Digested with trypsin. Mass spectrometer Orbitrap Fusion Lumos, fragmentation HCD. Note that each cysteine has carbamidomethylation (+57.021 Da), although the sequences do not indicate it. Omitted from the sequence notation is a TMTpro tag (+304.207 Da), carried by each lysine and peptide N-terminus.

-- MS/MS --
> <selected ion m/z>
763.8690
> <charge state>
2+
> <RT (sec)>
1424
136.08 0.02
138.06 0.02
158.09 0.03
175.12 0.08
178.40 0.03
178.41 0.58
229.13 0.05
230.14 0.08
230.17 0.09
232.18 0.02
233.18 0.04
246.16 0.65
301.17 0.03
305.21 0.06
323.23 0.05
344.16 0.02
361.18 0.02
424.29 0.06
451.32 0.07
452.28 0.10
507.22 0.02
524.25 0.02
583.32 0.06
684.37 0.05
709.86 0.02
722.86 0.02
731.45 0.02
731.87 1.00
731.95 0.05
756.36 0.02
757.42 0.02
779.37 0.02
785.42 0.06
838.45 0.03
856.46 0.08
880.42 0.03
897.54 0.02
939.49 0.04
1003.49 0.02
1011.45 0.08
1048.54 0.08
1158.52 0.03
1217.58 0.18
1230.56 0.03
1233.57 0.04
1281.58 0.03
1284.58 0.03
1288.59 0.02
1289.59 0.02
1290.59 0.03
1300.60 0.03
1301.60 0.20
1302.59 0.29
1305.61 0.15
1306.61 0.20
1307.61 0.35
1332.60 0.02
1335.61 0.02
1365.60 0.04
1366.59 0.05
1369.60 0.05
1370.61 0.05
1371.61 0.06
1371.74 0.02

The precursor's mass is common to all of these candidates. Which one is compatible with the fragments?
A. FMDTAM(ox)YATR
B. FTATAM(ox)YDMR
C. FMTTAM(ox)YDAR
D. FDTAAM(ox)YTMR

C, sequence FMTTAM(ox)YDAR. Matched b and y fragment ions: 3 for A, 2 for B, 11 for C and 2 for D.

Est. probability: 0.99
Explained peaks: 175.12: y1 | 246.16: y2 | 361.18: y3 | 524.25: y4 | 452.28: b1 | 583.32: b2 | 684.37: b3 | 785.42: b4 | 856.46: b5 | 1003.49: b6 | 1281.58: b8 | 158.09: y1-NH3 | 229.13: y2-NH3 | 344.16: y3-NH3 | 507.22: y4-NH3 | 779.37: y7-CH4SO | 880.42: y8-CH4SO | 1011.45: y9-CH4SO | 838.45: b5-H2O | 939.49: b6-CH4SO | 1217.58: b8-CH4SO | 424.29: a1 | 757.42: a4 | 731.87: prec-CH4SO++ | 136.08: Y immonium | 305.21: intact tag